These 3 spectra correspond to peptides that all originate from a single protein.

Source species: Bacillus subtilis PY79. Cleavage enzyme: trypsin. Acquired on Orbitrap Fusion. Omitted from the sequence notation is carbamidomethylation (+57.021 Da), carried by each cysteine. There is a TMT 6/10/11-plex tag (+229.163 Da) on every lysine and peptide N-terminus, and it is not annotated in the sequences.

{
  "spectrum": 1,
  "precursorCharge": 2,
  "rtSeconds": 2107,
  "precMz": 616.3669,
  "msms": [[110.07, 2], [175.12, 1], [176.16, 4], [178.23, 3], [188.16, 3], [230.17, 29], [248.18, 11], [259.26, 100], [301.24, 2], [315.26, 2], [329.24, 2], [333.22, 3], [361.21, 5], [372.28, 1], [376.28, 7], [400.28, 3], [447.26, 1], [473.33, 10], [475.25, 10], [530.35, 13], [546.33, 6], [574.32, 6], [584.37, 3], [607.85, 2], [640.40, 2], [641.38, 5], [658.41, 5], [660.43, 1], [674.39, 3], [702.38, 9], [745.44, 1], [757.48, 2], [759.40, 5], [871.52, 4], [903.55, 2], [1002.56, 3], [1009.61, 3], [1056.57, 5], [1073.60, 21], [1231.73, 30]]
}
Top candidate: MNVQGPK (almost certain, 99%)
Interpreted peaks: 230.17 = tag ion; 333.22 = a1; 361.21 = b1; 376.28 = y1; 447.26 = a2; 473.33 = y2; 475.25 = b2; 530.35 = y3; 546.33 = a3; 574.32 = b3; 607.85 = prec-NH3²⁺; 640.40 = y4-H2O; 641.38 = y4-NH3; 658.41 = y4; 674.39 = a4; 702.38 = b4; 757.48 = y5; 759.40 = b5; 871.52 = y6; 1231.73 = prec

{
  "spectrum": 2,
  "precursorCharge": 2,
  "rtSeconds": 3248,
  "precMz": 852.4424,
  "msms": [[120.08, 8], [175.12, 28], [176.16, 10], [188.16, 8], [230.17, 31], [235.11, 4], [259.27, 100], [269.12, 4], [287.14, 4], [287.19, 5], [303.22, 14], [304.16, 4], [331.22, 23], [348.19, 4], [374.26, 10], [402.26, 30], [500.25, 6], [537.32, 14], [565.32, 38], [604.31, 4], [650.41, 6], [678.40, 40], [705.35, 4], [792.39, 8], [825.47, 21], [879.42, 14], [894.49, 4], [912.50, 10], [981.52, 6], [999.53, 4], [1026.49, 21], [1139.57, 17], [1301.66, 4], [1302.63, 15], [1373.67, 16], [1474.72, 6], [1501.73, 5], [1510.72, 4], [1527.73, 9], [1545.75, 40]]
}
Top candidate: TAYLFSSTSNVER (almost certain, 99%)
Interpreted peaks: 120.08 = imm(F); 175.12 = y1; 230.17 = tag ion; 235.11 = int(AY); 287.14 = y2-NH3; 303.22 = a1; 304.16 = y2; 331.22 = b1; 348.19 = int(AYL); 374.26 = a2; 402.26 = b2; 500.25 = y4-NH3; 537.32 = a3; 565.32 = b3; 604.31 = y5; 650.41 = a4; 678.40 = b4; 705.35 = y6; 792.39 = y7; 825.47 = b5; 879.42 = y8; 894.49 = b6-H2O; 912.50 = b6; 981.52 = b7-H2O; 999.53 = b7; 1026.49 = y9; 1139.57 = y10; 1301.66 = b10; 1302.63 = y11; 1373.67 = y12

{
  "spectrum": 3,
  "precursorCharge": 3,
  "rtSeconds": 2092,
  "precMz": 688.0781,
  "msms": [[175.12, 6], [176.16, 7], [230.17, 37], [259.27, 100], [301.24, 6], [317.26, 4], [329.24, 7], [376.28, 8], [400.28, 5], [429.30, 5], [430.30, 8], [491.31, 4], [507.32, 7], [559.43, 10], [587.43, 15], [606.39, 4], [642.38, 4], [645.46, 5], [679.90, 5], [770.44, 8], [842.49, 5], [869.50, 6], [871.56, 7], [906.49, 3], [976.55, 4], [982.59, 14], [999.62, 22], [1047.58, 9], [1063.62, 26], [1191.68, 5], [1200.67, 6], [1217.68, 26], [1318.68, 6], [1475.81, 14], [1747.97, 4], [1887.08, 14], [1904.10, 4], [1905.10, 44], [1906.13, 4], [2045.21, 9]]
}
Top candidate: KPYTDQPEIKR (almost certain, 99%)
Interpreted peaks: 175.12 = y1; 230.17 = tag ion; 491.31 = y6-H2O²⁺; 559.43 = a1; 587.43 = b1; 645.46 = y3; 871.56 = y5; 982.59 = y6-NH3; 999.62 = y6; 1063.62 = b5; 1191.68 = b6; 1475.81 = y10

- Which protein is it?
  Uncharacterized zinc protease YmfH (ymfH, O31766).

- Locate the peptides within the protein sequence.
  TAYLFSSTSNVER (102-114), KPYTDQPEIKR (225-235), MNVQGPK (253-259).

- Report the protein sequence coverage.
  31 of 428 residues, which is 7%.